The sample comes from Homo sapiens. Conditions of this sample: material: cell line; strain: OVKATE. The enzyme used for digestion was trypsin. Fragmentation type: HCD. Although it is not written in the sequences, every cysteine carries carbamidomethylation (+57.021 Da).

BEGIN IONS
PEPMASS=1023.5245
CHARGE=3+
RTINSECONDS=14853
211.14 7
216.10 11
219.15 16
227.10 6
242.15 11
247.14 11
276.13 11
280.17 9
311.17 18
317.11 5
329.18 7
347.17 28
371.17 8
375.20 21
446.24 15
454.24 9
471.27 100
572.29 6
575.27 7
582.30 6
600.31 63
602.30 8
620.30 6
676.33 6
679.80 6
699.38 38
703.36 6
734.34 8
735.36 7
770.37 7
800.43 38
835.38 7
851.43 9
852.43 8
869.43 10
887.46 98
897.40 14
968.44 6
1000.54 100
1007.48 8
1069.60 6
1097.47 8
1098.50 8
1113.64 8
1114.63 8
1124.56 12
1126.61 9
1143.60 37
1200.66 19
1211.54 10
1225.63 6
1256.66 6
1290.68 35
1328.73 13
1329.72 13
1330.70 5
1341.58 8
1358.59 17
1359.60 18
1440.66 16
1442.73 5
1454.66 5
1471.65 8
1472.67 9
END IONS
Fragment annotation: y(4) at 471.27; y(5) at 600.31; y(6) at 699.38; y(7) at 800.43; y(8) at 887.46; y(9) at 1000.54; y(11) at 1200.66; y(12) at 1328.73; y(4)-NH3 at 454.24; y(5)-H2O at 582.30; internal QS at 216.10; internal VF-CO at 219.15; internal EP at 227.10; internal IQ at 242.15; internal VF at 247.14; internal FQ at 276.13; internal IQS-H2O at 311.17; internal IQS at 329.18; internal VFQ at 375.20; y(12) 13C at 1329.72
Sequences that fit:
1. [Acetyl]-VKVFQSSANYAENFIQSIISTVEPAQR (good)
Elemental formula: C137H214N36O44 | Intensity explained: 58% | Bond coverage: 8 of 26 | Source protein: Phosphoglucomutase-1 (PGM1, P36871) | Position in protein: 26-52 | Order taken from the database: V1-I15, S17-I18, P24-R27